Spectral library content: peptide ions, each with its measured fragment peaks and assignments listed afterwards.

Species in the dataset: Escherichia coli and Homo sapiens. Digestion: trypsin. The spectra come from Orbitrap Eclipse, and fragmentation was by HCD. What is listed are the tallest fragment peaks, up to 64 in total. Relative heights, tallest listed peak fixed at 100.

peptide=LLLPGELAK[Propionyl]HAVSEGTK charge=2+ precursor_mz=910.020
110.071|10.0 [imm(H)]
129.102|27.3 [y1-H2O]
136.075|11.7
140.107|19.7
147.112|7.2 [y1]
175.118|17.4
181.544|15.8
181.554|23.9
183.149|5.1
199.180|32.8 [a2]
201.123|6.0
215.139|8.5
216.134|7.4
227.175|57.9 [b2]
243.134|9.4
276.166|8.9
284.123|15.5 [int PGE]
302.134|5.8
305.181|10.1 [y3]
326.171|5.6
342.202|5.7
344.181|10.1
397.208|17.0 [int LPGE]
468.244|5.5 [int PGELA]
473.236|6.5
477.241|27.3
521.256|10.6 [y5]
592.268|7.1
620.321|5.6 [y6]
649.291|9.8
652.366|7.8 [int PGELAK[Propionyl]]
691.361|13.0 [y7]
720.326|12.8
740.394|100.0 [y14++]
786.887|5.0
789.423|11.2
796.936|21.4 [y15++]
802.418|15.8
820.394|6.7
821.377|20.0
828.421|21.2 [y8]
860.462|8.0
873.452|10.7
959.525|8.2
960.492|11.0
961.484|7.7
1006.469|11.3
1007.455|31.4
1012.538|7.5 [y9]
1017.498|6.8
1077.510|7.7
1078.493|34.0
1083.576|14.8 [y10]
1175.610|8.9
1180.558|8.1
1190.589|5.7
1191.571|8.4
1196.663|8.7 [y11]
1260.607|11.9
1279.623|5.4
1305.620|33.3
1382.723|5.6 [y13]
1404.688|9.5
1479.778|56.7 [y14]
Assignment confidence: 90%